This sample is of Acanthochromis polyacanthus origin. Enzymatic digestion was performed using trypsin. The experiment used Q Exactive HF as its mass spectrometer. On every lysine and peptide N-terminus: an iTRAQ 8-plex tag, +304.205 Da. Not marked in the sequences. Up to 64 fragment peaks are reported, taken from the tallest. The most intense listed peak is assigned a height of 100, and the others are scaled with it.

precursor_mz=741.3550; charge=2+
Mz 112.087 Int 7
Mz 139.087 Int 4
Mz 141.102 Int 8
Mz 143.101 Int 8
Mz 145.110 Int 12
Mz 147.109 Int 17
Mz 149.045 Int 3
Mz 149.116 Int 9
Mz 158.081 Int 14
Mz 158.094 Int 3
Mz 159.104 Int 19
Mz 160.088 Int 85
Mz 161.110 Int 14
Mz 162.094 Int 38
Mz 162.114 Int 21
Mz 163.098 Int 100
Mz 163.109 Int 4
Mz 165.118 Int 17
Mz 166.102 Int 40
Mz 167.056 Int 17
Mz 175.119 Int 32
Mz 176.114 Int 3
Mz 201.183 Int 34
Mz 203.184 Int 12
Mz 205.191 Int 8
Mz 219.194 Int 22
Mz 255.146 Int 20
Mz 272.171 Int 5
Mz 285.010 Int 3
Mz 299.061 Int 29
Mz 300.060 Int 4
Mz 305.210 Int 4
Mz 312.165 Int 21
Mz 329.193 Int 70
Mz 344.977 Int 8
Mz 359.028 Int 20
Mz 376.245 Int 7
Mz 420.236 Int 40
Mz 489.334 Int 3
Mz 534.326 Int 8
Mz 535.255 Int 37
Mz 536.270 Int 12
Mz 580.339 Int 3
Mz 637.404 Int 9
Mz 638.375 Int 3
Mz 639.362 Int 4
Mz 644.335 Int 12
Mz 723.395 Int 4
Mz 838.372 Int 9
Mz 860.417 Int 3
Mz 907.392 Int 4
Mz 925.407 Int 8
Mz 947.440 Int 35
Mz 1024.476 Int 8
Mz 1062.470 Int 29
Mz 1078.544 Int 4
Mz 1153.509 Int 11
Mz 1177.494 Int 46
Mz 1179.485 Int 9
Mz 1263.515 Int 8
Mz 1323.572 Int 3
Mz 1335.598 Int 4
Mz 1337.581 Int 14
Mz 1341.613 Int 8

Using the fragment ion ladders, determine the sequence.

Precursor m/z = 741.3550, charge = 2+, neutral mass = 1480.695 Da.

Starting from water plus a proton (19.018), the y series reads from the C-terminus:
y1 175.119: +156.101 = R
y2 272.171: +97.052 = P
y3 329.193: +57.022 = G
y ion 644.335: +315.142 = an unresolved gap
y ion 860.417: +216.082 = a gap consistent with C + L/I, or D + T, or E + S
y ion 947.440: +87.023 = S
y ion 1062.470: +115.030 = D
Between the last y ion and the whole peptide (MH+): 419.23 = D with the terminal +304.21

b series, reading in from the N-terminus, initial value a proton (1.007):
b1 420.236: +419.229 = D with the terminal +304.21
b ion 838.372: +418.136 = an unresolved gap
b ion 925.407: +87.035 = S
b ion 1024.476: +99.069 = V
b ion 1153.509: +129.033 = E
Last b -> MH+ - H2O (whole peptide): 310.18 = an unresolved gap

Putting the steps together: DDS<gap 216.082>SVEGPR. This is not a full sequence.

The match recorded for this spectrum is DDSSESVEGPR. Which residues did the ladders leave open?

216.082: SE, 216.075 by calculation
The whole peptide comes to 1480.695 Da, against 1480.695 measured.

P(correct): 99%
Assigned peaks:
| m/z | ion |
|---|---|
| 175.119 | y1+ +R |
| 272.171 | y2+ +P |
| 329.193 | y3+ +G |
| 644.335 | y6+ +SVE |
| 860.417 | y8+ +SE |
| 947.440 | y9+ +S |
| 1062.470 | y10+ +D |
| 420.236 | b1+ +D |
| 838.372 | b5+ |
| 925.407 | b6+ +S |
| 1024.476 | b7+ +V |
| 1153.509 | b8+ +E |
| 158.094 | y1-NH3+ |
| 255.146 | y2-NH3+ |
| 312.165 | y3-NH3+ |
| 907.392 | b6-H2O+ |
| 112.087 | imm(R-NH3) |
| 305.210 | cleaved tag |